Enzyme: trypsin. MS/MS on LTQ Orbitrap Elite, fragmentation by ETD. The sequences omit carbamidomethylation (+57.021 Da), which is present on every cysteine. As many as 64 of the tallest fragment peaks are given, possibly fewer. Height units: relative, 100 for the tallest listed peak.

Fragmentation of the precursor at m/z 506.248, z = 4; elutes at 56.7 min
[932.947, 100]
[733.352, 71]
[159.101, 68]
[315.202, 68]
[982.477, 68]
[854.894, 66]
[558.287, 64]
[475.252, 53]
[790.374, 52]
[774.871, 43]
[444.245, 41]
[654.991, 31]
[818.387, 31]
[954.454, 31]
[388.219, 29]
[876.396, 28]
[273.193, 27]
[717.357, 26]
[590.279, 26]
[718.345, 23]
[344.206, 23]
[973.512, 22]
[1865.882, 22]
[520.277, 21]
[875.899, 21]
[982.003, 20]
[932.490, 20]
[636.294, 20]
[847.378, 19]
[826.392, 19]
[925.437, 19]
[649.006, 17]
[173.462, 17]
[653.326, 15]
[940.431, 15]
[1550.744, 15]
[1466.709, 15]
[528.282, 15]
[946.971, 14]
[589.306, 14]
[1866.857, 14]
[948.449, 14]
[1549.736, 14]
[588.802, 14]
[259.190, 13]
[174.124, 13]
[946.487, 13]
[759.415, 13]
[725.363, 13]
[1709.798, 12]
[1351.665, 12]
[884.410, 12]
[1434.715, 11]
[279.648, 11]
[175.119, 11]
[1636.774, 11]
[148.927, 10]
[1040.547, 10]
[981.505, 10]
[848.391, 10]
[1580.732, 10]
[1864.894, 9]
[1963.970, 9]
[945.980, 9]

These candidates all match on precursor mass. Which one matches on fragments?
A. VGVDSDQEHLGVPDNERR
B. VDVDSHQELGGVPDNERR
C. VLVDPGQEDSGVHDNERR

Chosen: A (VGVDSDQEHLGVPDNERR).

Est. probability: 0.99
Identified fragments: 159.101: z1 | 174.124: c2 | 175.119: y1 | 273.193: c3 | 279.648: z4 2+ | 315.202: z2 | 388.219: c4 | 444.245: z3 | 475.252: c5 | 520.277: z9 2+ | 558.287: z4 | 588.802: z10 2+ | 589.306: z10 2+ M+1 | 590.279: c6 | 636.294: z17 3+ | 653.326: z11 2+ | 717.357: z12 2+ | 718.345: c7 | 733.352: c14 2+ | 774.871: z13 2+ | 790.374: c15 2+ | 818.387: z14 2+ | 847.378: c8 | 854.894: c16 2+ | 875.899: z15 2+ | 876.396: z15 2+ M+1 | 925.437: z16 2+ | 932.947: c17 2+ | 1040.547: z9+H | 1434.715: z12+H | 1549.736: z13+H | 1550.744: z13+H M+1 | 1636.774: z14+H | 1864.894: c17 | 1865.882: y16